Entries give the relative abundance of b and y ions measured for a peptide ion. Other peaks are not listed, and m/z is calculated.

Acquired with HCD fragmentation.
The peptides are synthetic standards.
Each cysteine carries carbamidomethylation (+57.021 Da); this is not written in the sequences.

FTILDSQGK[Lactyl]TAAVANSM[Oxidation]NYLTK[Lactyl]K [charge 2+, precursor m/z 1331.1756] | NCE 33
* 147.113	306 [y1]
* 249.123	566 [b2]
* 347.229	1000 [y2]
* 362.207	495 [b3]
* 448.277	863 [y3]
* 561.361	520 [y4]
* 1257.614	742 [y10]
* 1257.641	742 [y22 2+]
* 1498.757	496 [y13]

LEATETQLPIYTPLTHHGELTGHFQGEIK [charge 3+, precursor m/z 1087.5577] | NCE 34
* 147.113	114 [y1]
* 243.134	664 [b2]
* 260.197	91 [y2]
* 314.171	210 [b3]
* 389.239	34 [y3]
* 415.219	125 [b4]
* 446.261	228 [y4]
* 544.261	100 [b5]
* 574.320	136 [y5]
* 721.388	301 [y6]
* 726.865	50 [y13 2+]
* 773.368	132 [b7]
* 795.395	42 [y14 2+]
* 845.918	59 [y15 2+]
* 858.447	113 [y7]
* 886.452	104 [b8]
* 915.468	121 [y8]
* 950.987	453 [y17 2+]
* 1001.511	193 [y18 2+]
* 1002.015	211 [b18 2+]
* 1016.516	196 [y9]
* 1083.042	177 [y19 2+]
* 1129.600	90 [y10]
* 1188.111	1000 [y21 2+]
* 1244.653	216 [y22 2+]
* 1315.664	381 [y12]
* 1359.206	106 [y24 2+]
* 1360.699	61 [b12]
* 1452.723	316 [y13]
* 1589.782	125 [y14]
* 1690.830	87 [y15]
* 1900.966	228 [y17]

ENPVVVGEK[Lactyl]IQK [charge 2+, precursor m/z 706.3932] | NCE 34
* 147.113	255 [y1]
* 244.093	103 [b2]
* 275.171	1000 [y2]
* 341.146	386 [b3]
* 569.311	63 [b10 2+]
* 695.372	48 [b7]
* 824.415	614 [b8]
* 1024.531	103 [b9]
* 1137.615	589 [b10]
* 1265.674	59 [b11]

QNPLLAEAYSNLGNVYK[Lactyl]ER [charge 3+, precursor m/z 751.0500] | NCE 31
* 175.119	968 [y1]
* 243.109	227 [b2]
* 304.162	125 [y2]
* 334.174	93 [y4 2+]
* 340.162	70 [b3]
* 383.708	156 [y5 2+]
* 453.246	99 [b4]
* 504.278	458 [y3]
* 566.330	90 [b5]
* 637.367	309 [b6]
* 667.341	767 [y4]
* 766.409	253 [y5]
* 837.446	325 [b8]
* 880.452	146 [y6]
* 937.474	1000 [y7]
* 974.494	45 [b17 2+]
* 1000.510	69 [b9]
* 1050.558	228 [y8]
* 1087.542	50 [b10]
* 1164.601	64 [y9]
* 1201.585	21 [b11]
* 1251.633	199 [y10]
* 1414.696	51 [y11]
* 1485.733	12 [y12]
* 1685.813	13 [y14]

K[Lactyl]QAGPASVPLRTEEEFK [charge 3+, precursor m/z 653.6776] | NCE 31
* 147.113	414 [y1]
* 229.124	101 [b4 2+]
* 294.181	375 [y2]
* 329.182	516 [b2]
* 400.219	275 [b3]
* 423.224	45 [y3]
* 457.241	53 [b4]
* 552.266	47 [y4]
* 554.293	5 [b5]
* 574.801	164 [y9 2+]
* 624.335	70 [y10 2+]
* 667.851	61 [y11 2+]
* 681.309	4 [y5]
* 704.383	42 [b13 2+]
* 712.362	34 [b7]
* 751.896	187 [y13 2+]
* 768.904	28 [b14 2+]
* 780.407	501 [y14 2+]
* 782.357	20 [y6]
* 815.925	1000 [y15 2+]
* 833.426	20 [b15 2+]
* 879.955	95 [y16 2+]
* 938.458	29 [y7]
* 1051.542	22 [y8]
* 1148.595	356 [y9]
* 1247.663	27 [y10]
* 1334.695	35 [y11]
* 1405.732	5 [y12]
* 1559.806	15 [y14]

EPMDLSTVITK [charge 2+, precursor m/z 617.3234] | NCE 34
* 147.113	742 [y1]
* 227.103	165 [b2]
* 248.160	167 [y2]
* 358.143	1000 [b3]
* 361.245	143 [y3]
* 460.313	102 [y4]
* 561.361	146 [y5]
* 586.254	552 [b5]

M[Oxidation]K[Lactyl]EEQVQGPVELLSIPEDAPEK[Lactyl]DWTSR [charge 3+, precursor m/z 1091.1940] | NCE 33
* 175.119	182 [y1]
* 549.278	185 [y4]
* 558.255	98 [b9 2+]
* 734.303	175 [b5]
* 833.371	288 [b6]
* 961.430	274 [b7]
* 1018.451	190 [b8]
* 1090.516	290 [y8]
* 1161.553	233 [y9]
* 1502.676	1000 [y12]

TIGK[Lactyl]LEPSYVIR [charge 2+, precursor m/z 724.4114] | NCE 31
* 175.119	568 [y1]
* 215.139	499 [b2]
* 272.160	204 [b3]
* 288.203	970 [y2]
* 387.271	61 [y3]
* 472.277	319 [b4]
* 550.335	82 [y4]
* 585.361	151 [b5]
* 588.835	26 [y9 2+]
* 637.367	62 [y5]
* 714.403	27 [b6]
* 734.420	1000 [y6]
* 811.456	13 [b7]
* 863.462	546 [y7]
* 976.546	507 [y8]
* 1061.551	67 [b9]
* 1160.620	25 [b10]
* 1233.684	117 [y10]

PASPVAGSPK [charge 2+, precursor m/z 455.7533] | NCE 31
* 147.113	283 [y1]
* 169.097	1000 [b2]
* 244.166	343 [y2]
* 256.129	655 [b3]
* 328.192	252 [y7 2+]
* 331.198	126 [y3]
* 353.182	26 [b4]
* 371.708	109 [y8 2+]
* 388.219	146 [y4]
* 407.227	7 [y9 2+]
* 452.250	17 [b5]
* 459.256	274 [y5]
* 523.287	26 [b6]
* 558.325	172 [y6]
* 655.377	797 [y7]
* 667.341	29 [b8]
* 742.409	964 [y8]
* 813.446	479 [y9]

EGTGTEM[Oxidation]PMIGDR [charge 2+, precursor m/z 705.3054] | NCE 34
* 175.119	234 [y1]
* 187.071	59 [b2]
* 288.119	32 [b3]
* 290.146	25 [y2]
* 344.676	38 [y6 2+]
* 345.140	8 [b4]
* 347.167	350 [y3]
* 418.194	34 [y7 2+]
* 460.251	150 [y4]
* 482.715	8 [y8 2+]
* 591.292	46 [y5]
* 612.273	8 [y11 2+]
* 688.345	1000 [y6]
* 722.266	8 [b7]
* 835.380	206 [y7]
* 964.423	138 [y8]
* 1065.470	63 [y9]
* 1122.492	106 [y10]
* 1223.539	9 [y11]

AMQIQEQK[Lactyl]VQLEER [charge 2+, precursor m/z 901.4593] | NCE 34
* 175.119	1000 [y1]
* 203.085	121 [b2]
* 304.162	130 [y2]
* 331.143	482 [b3]
* 433.204	167 [y3]
* 546.288	283 [y4]
* 674.347	193 [y5]
* 773.415	248 [y6]
* 973.531	246 [y7]
* 1101.590	291 [y8]
* 1230.632	478 [y9]
* 1358.691	650 [y10]
* 1471.775	234 [y11]